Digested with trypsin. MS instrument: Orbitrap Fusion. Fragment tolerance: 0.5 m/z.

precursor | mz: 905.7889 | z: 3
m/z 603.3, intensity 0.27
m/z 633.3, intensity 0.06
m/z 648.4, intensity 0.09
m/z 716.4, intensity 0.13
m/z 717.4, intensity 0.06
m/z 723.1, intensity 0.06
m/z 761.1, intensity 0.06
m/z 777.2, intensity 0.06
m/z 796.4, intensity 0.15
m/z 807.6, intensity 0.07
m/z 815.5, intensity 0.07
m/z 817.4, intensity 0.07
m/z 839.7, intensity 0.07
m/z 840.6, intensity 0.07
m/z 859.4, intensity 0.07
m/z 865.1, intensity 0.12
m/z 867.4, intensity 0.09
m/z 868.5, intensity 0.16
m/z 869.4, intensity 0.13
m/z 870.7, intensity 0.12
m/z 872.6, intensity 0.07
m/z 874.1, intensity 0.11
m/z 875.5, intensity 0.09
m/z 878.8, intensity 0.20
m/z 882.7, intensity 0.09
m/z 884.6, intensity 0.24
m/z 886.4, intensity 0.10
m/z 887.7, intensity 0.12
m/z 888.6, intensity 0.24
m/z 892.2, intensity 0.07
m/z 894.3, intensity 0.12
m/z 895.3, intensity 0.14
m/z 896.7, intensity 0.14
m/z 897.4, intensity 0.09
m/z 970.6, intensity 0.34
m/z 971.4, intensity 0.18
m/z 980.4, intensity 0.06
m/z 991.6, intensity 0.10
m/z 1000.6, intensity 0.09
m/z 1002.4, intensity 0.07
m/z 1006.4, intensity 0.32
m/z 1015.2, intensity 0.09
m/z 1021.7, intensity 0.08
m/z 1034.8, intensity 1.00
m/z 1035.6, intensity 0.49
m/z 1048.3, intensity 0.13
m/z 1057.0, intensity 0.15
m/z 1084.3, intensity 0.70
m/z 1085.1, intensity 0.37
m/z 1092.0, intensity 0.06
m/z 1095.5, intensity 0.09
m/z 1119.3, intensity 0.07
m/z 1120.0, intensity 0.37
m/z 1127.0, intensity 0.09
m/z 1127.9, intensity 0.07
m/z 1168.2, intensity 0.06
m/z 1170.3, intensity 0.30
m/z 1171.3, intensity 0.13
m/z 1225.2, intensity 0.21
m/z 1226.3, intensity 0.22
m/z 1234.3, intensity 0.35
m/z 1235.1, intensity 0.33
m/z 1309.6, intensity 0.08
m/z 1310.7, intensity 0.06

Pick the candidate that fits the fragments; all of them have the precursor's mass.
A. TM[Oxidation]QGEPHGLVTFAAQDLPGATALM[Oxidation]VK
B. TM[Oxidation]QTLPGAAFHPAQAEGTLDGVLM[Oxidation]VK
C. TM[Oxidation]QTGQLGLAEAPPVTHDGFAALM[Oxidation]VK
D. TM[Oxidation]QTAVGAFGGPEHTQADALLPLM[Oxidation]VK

D, peptide TM[Oxidation]QTAVGAFGGPEHTQADALLPLM[Oxidation]VK.

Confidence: 99%
Peak identities: {"603.3": "y5+", "716.4": "y6+", "868.5": "y16++", "897.4": "y17++", "970.6": "y18++", "1006.4": "y19++", "1034.8": "y20++", "1084.3": "y21++", "1120.0": "y22++", "1170.3": "y23++", "1234.3": "y24++", "648.4": "b6+", "980.4": "b10+", "815.5": "b16++", "1000.6": "b20++", "1057.0": "b21++", "991.6": "b20-H2O++", "717.4": "y6+ 13C"}